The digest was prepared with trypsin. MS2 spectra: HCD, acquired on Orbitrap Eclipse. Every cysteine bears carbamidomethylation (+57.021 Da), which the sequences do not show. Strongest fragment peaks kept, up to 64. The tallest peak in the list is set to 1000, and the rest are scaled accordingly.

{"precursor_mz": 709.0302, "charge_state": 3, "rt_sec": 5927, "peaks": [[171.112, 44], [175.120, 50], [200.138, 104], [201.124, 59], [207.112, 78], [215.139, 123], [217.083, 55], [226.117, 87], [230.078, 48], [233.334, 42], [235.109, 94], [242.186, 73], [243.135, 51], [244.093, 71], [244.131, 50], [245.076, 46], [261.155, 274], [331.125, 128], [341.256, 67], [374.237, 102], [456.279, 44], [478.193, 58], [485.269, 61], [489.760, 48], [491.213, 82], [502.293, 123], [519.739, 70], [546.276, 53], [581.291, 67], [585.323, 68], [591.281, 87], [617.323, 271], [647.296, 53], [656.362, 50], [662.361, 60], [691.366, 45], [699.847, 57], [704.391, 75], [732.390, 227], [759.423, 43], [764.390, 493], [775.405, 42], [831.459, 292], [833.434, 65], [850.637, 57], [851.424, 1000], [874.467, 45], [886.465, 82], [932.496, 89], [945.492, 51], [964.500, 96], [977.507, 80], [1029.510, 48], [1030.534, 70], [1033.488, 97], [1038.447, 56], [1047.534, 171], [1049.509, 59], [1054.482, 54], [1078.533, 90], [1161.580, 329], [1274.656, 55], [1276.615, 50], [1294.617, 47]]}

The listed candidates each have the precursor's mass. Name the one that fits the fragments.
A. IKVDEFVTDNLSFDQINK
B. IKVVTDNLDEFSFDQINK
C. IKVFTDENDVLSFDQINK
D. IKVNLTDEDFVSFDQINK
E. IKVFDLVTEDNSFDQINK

(A)

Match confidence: 99%
Identified fragments: 201.124 VT internal, 207.112 SF-CO internal, 217.083 TD internal, 230.078 DN internal, 235.109 SF internal, 242.186 b2, 243.135 y4-NH3^2+, 244.093 DQ internal, 244.131 y2-NH3, 245.076 DE internal, 261.155 y2, 331.125 TDN internal, 341.256 b3, 374.237 y3, 456.279 b4, 478.193 SFDQ internal, 485.269 y4-NH3, 491.213 VDEF internal, 502.293 y4, 581.291 b10^2+, 585.323 b5, 617.323 y5, 704.391 a6, 732.390 b6, 764.390 y6, 831.459 b7, 851.424 y7, 932.496 b8, 964.500 y8, 1029.510 b9-H2O, 1047.534 b9, 1078.533 y9, 1161.580 b10, 1274.656 b11, 1276.615 y11-H2O, 1294.617 y11